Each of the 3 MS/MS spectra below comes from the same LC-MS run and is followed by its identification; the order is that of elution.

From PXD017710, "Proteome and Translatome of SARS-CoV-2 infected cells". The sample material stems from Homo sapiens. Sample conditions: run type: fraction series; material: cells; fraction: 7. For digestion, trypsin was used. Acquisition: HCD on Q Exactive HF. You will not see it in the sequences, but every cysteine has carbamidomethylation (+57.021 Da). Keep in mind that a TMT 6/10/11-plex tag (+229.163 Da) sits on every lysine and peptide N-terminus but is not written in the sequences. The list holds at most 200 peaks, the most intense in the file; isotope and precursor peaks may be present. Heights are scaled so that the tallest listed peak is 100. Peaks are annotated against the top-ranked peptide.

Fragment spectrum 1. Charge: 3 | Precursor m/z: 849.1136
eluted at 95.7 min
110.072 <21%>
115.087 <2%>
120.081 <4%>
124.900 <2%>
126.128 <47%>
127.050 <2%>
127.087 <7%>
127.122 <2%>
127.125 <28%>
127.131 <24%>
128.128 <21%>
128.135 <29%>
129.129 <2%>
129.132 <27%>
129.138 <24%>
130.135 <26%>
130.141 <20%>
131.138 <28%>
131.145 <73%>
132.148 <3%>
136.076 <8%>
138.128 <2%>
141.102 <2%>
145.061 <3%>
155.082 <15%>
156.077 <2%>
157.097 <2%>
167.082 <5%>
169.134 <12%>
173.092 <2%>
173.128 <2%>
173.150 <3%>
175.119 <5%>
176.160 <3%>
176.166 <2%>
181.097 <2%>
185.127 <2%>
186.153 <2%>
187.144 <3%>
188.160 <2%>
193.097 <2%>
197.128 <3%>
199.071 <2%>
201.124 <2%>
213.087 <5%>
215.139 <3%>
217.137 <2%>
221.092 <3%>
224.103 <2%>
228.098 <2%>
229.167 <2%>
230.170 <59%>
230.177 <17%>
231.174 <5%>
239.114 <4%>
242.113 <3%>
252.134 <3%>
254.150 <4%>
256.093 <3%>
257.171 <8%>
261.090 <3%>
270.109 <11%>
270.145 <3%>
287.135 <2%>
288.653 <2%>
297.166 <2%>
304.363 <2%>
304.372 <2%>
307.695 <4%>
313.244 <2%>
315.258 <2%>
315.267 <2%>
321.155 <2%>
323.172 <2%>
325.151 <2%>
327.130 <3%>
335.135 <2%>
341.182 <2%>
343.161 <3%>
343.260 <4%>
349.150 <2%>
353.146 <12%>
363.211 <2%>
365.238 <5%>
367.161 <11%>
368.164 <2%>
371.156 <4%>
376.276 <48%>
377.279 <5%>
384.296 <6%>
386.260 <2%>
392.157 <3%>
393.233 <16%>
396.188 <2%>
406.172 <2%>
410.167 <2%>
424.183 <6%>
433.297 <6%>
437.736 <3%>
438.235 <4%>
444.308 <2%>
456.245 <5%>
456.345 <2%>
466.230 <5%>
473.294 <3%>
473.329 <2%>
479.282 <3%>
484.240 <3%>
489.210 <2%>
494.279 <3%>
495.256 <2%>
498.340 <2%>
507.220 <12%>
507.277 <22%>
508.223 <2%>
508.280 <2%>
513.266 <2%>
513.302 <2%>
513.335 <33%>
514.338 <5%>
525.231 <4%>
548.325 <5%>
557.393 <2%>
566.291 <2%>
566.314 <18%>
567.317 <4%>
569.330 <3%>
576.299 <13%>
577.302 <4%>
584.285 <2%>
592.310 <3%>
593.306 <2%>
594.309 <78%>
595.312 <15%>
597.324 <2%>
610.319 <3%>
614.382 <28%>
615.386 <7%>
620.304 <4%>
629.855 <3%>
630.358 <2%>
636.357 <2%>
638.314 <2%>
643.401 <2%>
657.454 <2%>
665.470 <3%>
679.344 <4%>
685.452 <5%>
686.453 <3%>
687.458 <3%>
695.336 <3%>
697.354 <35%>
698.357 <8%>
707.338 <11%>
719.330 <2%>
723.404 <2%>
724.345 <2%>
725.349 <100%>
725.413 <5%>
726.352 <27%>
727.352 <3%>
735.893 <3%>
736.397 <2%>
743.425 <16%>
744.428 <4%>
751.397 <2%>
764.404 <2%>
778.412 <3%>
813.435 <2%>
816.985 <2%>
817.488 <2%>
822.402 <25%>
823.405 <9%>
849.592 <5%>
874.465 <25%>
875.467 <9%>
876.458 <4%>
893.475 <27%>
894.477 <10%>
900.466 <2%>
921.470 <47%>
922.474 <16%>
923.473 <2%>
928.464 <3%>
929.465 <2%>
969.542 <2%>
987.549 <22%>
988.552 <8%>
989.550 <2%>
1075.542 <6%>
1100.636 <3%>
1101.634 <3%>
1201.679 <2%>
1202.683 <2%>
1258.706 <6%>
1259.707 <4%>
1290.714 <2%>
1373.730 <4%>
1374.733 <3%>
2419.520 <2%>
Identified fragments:
y1 +K 376.276
y2 +H 513.335
y2 2+ 257.171
y3 +T 614.382
y3 2+ 307.695
y4 +E 743.425
y5 +M 874.465
y5 2+ 437.736
y6 +L 987.549
y6 2+ 494.279
y7 +I 1100.636
y8 +T 1201.679
y9 +G 1258.706
y9 2+ 629.855
y10 +N(deam) 1373.730
y11 2+ +P 735.893
y12 2+ +G 764.404
b1 +Y 393.233
b2 +N 507.277
b3 +S 594.309
b4 +M 725.349
b5 +P 822.402
b6 +V 921.470
b8 +PG 1075.542
y4-H2O 725.413
y4-H2O 2+ 363.211
y6-H2O 969.542
b3-H2O 576.299
b4-H2O 707.338
a1 365.238
a2 479.282
a3 566.314
a4 697.354
a6 893.475
PG-CO internal 127.087
PG internal 155.082
PV-CO internal 169.134
TI-CO internal 187.144
PV internal 197.128
PN(deam) internal 213.087
TI internal 215.139
TH internal 239.114
PGP internal 252.134
VPG internal 254.150
ME internal 261.090
GPN(deam) internal 270.109
GPN(deam)G internal 327.130
PGPN(deam) internal 367.161
PN(deam)GT internal 371.156
PGPN(deam)G internal 424.183
PN(deam)GTI internal 484.240
PGPN(deam)GT internal 525.231
PN(deam)GTIL internal 597.324
Imm-H 110.072
Imm-Y 136.076
intact tag 230.170
reporter 126.128
reporter 127.122
reporter 127.125
reporter 127.131
reporter 128.128
reporter 128.135
reporter 129.129
reporter 129.132
reporter 129.138
reporter 130.135
reporter 130.141
reporter 131.138
reporter 131.145
reporter isotope 132.148
intact tag isotope 231.174
PGPN(deam) internal isotope 368.164
y1 isotope 377.279
b2 isotope 508.280
y2 isotope 514.338
a3 isotope 567.317
b3-H2O isotope 577.302
b3 isotope 595.312
y3 isotope 615.386
y9 2+ isotope 630.358
a4 isotope 698.357
b4 isotope 726.352
b4 2nd isotope 727.352
y11 2+ isotope 736.397
y4 isotope 744.428
b5 isotope 823.405
y5 isotope 875.467
a6 isotope 894.477
b6 isotope 922.474
b6 2nd isotope 923.473
y6 isotope 988.552
y6 2nd isotope 989.550
y7 isotope 1101.634
y8 isotope 1202.683
y9 isotope 1259.707
y10 isotope 1374.733
Top hit: YNSMPVPGPN(deam)GTILMETHK, 99%
Backbone bonds with an ion: 18 of 18; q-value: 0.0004

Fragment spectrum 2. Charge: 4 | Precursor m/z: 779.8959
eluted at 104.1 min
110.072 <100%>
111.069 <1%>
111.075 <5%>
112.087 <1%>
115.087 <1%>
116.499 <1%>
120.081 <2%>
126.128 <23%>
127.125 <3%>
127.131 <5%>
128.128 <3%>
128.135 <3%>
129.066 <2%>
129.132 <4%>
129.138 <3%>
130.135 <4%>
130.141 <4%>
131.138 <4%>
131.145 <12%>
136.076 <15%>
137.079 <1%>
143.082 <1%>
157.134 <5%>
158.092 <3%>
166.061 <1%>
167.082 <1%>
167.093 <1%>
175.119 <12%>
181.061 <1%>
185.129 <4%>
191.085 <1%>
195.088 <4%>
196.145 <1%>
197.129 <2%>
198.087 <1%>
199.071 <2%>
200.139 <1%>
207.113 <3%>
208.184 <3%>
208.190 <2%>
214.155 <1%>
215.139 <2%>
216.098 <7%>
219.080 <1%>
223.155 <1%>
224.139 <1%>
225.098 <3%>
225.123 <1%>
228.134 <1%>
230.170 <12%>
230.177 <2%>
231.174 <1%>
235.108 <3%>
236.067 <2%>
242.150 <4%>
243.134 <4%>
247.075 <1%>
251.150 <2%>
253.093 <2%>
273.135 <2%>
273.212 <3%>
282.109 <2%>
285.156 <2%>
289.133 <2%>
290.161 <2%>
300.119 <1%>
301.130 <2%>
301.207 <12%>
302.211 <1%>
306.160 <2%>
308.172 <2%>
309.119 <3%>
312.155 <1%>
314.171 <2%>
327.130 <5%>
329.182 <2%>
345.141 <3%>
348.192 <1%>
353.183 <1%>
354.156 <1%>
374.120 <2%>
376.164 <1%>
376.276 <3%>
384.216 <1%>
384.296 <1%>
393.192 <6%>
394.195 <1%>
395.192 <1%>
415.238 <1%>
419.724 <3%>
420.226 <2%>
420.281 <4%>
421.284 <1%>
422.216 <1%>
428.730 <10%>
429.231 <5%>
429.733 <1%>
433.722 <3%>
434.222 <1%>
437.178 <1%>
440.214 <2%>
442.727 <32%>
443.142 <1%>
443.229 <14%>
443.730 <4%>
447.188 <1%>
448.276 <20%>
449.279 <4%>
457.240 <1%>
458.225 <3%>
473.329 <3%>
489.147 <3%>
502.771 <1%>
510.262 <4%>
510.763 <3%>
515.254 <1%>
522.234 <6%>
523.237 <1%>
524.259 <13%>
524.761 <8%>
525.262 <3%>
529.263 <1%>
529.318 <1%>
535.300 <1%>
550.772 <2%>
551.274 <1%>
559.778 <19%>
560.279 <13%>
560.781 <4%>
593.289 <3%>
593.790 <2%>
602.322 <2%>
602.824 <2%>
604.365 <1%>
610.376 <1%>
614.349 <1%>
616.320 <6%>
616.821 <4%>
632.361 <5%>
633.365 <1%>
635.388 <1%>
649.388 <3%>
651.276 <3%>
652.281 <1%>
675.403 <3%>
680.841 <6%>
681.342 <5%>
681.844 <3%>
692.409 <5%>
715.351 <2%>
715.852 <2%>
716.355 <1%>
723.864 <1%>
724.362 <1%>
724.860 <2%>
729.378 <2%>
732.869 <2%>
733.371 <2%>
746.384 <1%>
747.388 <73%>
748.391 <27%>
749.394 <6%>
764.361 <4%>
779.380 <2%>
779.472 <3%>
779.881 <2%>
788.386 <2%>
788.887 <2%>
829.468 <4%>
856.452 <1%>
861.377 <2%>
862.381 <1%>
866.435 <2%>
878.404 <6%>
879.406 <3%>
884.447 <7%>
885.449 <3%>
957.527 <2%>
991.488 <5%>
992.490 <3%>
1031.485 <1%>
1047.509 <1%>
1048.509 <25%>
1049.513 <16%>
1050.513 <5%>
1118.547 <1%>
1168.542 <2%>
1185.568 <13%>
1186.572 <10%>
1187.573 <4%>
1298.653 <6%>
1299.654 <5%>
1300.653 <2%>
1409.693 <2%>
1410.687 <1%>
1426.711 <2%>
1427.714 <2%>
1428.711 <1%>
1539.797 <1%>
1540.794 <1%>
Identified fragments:
y1 +R 175.119
y2 +M 306.160
y3 +S 393.192
y4 +E 522.234
y5 +E 651.276
y6 +I 764.361
y7 +N 878.404
y8 +L 991.488
y9 +G 1048.509
y10 +H 1185.568
y10 2+ 593.289
y11 +L 1298.653
y12 +Q 1426.711
y13 +L 1539.797
b1 +A 301.207
b2 +F 448.276
b4 +PS 632.361
b5 +D 747.388
b6 +H 884.447
b6 2+ 442.727
b7 +Y 1047.509
b7 2+ 524.259
b8 +A 1118.547
b8 2+ 559.778
b9 2+ +I 616.320
b10 2+ +E 680.841
b11 2+ +S 724.362
b12 2+ +Q 788.386
b18 3+ 746.384
y1-NH3 158.092
y2-NH3 289.133
y3-NH3 376.164
y7-NH3 861.377
y9-NH3 1031.485
y10-NH3 1168.542
y12-NH3 1409.693
b4-H2O 614.349
b5-H2O 729.378
b6-H2O 866.435
b6-H2O 2+ 433.722
b7-H2O 2+ 515.254
b8-H2O 2+ 550.772
b11-H2O 2+ 715.351
a1 273.212
a2 420.281
a4 604.365
a6 856.452
AI-CO internal 157.134
HG-CO internal 167.093
AI internal 185.129
SM-CO internal 191.085
HG internal 195.088
SQ-H2O internal 198.087
LN-CO internal 200.139
YA-CO internal 207.113
QL-CO internal 214.155
IE-CO internal 215.139
SQ internal 216.098
SM internal 219.080
LH-CO internal 223.155
DH-CO internal 225.098
IE-H2O internal 225.123
LN internal 228.134
YA internal 235.108
QL internal 242.150
IE internal 243.134
LH internal 251.150
DH internal 253.093
HY-CO internal 273.135
PSD-H2O internal 282.109
GLN internal 285.156
PSD internal 300.119
HY internal 301.130
LHG internal 308.172
AIE internal 314.171
ESQ-H2O internal 327.130
SQL internal 329.182
ESQ internal 345.141
YAI internal 348.192
HGLN internal 422.216
PSDH internal 437.178
FPSD internal 447.188
SQLQ internal 457.240
IESQ internal 458.225
Imm-H 110.072
Imm-R-NH3 112.087
Imm-F 120.081
Imm-Y 136.076
intact tag 230.170
reporter 126.128
reporter 127.125
reporter 127.131
reporter 128.128
reporter 128.135
reporter 129.132
reporter 129.138
reporter 130.135
reporter 130.141
reporter 131.138
reporter 131.145
Imm-H isotope 111.075
Imm-Y isotope 137.079
intact tag isotope 231.174
b1 isotope 302.211
y3 isotope 394.195
a2 isotope 421.284
b6-H2O 2+ isotope 434.222
b6 2+ isotope 443.229
b6 2+ 2nd isotope 443.730
b2 isotope 449.279
y4 isotope 523.237
b7 2+ isotope 524.761
b7 2+ 2nd isotope 525.262
b8-H2O 2+ isotope 551.274
b8 2+ isotope 560.279
b8 2+ 2nd isotope 560.781
y10 2+ isotope 593.790
b9 2+ isotope 616.821
b4 isotope 633.365
y5 isotope 652.281
b10 2+ isotope 681.342
b10 2+ 2nd isotope 681.844
b11-H2O 2+ isotope 715.852
b11-H2O 2+ 2nd isotope 716.355
b11 2+ isotope 724.860
b5 isotope 748.391
b5 2nd isotope 749.394
b12 2+ isotope 788.887
y7-NH3 isotope 862.381
y7 isotope 879.406
b6 isotope 885.449
y8 isotope 992.490
y9 isotope 1049.513
y9 2nd isotope 1050.513
y10 isotope 1186.572
y10 2nd isotope 1187.573
y11 isotope 1299.654
y11 2nd isotope 1300.653
y12-NH3 isotope 1410.687
y12 isotope 1427.714
y12 2nd isotope 1428.711
y13 isotope 1540.794
Top hit: AFPSDHYAIESQLQLHGLNIEESMR isolated at M+2, 99%
Backbone bonds with an ion: 23 of 24; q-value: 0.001

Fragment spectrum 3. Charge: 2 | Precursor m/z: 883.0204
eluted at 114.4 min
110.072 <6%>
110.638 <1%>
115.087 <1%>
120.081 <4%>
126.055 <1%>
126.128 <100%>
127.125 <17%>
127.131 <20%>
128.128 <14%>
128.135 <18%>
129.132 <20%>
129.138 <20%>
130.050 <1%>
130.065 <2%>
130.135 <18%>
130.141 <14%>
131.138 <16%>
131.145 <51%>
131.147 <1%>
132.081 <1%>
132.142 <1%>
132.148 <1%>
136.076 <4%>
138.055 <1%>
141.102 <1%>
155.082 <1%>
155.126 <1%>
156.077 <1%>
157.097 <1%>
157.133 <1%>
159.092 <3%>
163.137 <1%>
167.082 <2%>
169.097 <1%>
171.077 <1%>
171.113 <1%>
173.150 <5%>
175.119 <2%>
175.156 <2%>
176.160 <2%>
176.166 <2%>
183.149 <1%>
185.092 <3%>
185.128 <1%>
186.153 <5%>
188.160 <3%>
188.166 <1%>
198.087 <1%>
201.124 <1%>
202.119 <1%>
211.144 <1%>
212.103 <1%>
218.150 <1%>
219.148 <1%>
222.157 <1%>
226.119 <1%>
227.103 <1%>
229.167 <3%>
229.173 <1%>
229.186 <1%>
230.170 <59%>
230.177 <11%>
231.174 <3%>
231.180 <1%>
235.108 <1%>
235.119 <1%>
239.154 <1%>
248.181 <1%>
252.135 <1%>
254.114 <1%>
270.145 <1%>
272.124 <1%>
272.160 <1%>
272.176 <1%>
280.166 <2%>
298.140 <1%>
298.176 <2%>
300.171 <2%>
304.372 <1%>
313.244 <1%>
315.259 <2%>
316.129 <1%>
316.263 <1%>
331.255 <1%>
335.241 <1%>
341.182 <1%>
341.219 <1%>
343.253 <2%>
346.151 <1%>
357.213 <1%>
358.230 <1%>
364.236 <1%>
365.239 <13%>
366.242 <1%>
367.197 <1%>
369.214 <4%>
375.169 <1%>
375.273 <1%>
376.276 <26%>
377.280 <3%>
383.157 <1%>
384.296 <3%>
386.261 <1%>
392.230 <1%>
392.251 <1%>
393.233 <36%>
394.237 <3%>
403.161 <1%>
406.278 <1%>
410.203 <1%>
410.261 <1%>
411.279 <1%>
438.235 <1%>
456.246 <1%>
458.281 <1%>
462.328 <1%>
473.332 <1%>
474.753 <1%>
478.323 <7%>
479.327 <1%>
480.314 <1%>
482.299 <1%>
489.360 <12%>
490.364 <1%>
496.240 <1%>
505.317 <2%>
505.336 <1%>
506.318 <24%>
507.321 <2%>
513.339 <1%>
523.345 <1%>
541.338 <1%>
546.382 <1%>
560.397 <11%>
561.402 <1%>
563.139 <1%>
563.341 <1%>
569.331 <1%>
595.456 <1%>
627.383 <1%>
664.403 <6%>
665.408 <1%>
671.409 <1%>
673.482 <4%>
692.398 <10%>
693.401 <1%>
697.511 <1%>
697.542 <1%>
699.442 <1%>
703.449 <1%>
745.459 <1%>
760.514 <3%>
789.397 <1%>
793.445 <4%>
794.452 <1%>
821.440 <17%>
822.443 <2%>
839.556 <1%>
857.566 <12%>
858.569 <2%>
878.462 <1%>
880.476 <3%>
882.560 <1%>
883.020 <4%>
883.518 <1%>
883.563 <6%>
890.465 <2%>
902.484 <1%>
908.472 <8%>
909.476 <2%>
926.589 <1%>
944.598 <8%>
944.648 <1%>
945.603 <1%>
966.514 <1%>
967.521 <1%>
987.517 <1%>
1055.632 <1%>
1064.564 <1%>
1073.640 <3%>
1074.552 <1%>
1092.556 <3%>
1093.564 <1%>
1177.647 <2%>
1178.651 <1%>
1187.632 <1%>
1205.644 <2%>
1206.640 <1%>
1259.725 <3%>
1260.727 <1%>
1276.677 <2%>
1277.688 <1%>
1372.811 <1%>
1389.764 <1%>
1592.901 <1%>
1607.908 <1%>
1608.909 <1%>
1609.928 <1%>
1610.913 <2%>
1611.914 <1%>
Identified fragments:
y1 +K 376.276
y2 +I 489.360
y3 +A 560.397
y4 +L 673.482
y5 +S 760.514
y6 +P 857.566
y7 +S 944.598
y8 +E 1073.640
y9 +W 1259.725
y10 +L 1372.811
b1 +Y 393.233
b2 +L 506.318
b3 +W 692.398
b4 +E 821.440
b5 +S 908.472
b7 +PS 1092.556
b8 +L 1205.644
b9 +A 1276.677
b10 +I 1389.764
y6-H2O 839.556
y7-H2O 926.589
y8-H2O 1055.632
b5-H2O 890.465
b6-H2O 987.517
b7-H2O 1074.552
b8-H2O 1187.632
a1 365.239
a2 478.323
a3 664.403
a4 793.445
a5 880.476
a7 1064.564
a8 1177.647
p 2+ 883.020
SP-CO internal 157.097
LA-CO internal 157.133
SP-H2O internal 167.082
SP internal 185.092
LA internal 185.128
SL internal 201.124
SPS-H2O internal 254.114
SPS internal 272.124
SLA internal 272.160
LW-CO internal 272.176
PSL-H2O internal 280.166
PSL internal 298.176
LW internal 300.171
WE internal 316.129
PSLA internal 369.214
WES internal 403.161
PSLAI internal 482.299
Imm-Y 136.076
Imm-W 159.092
intact tag 230.170
reporter 126.128
reporter 127.125
reporter 127.131
reporter 128.128
reporter 128.135
reporter 129.132
reporter 129.138
reporter 130.135
reporter 130.141
reporter 131.138
reporter 131.145
reporter 131.147
intact tag isotope 231.174
a1 isotope 366.242
y1 isotope 377.280
b1 isotope 394.237
a2 isotope 479.327
y2 isotope 490.364
b2 isotope 507.321
y3 isotope 561.402
a3 isotope 665.408
b3 isotope 693.401
a4 isotope 794.452
b4 isotope 822.443
y6 isotope 858.569
p 2+ isotope 883.518
b5 isotope 909.476
y7 isotope 945.603
b7 isotope 1093.564
a8 isotope 1178.651
b8 isotope 1206.640
y9 isotope 1260.727
b9 isotope 1277.688
Top hit: YLWESPSLAIK, 99%
Backbone bonds with an ion: 10 of 10; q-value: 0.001